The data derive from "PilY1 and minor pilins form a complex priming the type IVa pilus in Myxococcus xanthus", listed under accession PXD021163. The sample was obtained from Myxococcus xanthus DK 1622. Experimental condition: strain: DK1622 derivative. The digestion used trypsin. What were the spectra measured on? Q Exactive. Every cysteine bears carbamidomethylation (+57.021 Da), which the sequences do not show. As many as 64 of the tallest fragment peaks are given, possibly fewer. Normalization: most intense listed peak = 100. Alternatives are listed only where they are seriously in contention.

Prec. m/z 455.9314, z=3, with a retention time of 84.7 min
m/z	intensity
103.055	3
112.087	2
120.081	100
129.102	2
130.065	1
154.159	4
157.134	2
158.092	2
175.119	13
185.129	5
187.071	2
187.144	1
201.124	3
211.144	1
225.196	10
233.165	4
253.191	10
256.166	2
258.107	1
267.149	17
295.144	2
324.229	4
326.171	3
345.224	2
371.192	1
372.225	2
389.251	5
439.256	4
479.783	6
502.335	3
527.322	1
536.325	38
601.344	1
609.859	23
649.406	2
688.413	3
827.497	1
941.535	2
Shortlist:
  FFLNRWITLR | 99%
Calculated mass: 1364.7717 Da
Precursor error: +0.5 ppm
Explained intensity: 77%
Cleavages seen: 7 of 9
Organism: Myxococcus xanthus
What each peak is: imm. R-NH3 = 112.087; imm. F = 120.081; y1-NH3+ = 158.092; y1+ = 175.119; a2+ = 267.149; b2+ = 295.144; y3-NH3+ = 372.225; y3+ = 389.251; y7++ = 479.783; y4+ = 502.335; y8-H2O++ = 527.322; y8++ = 536.325; y9-NH3++ = 601.344; y9++ = 609.859; y5+ = 688.413; y6-NH3+ = 827.497; y7-NH3+ = 941.535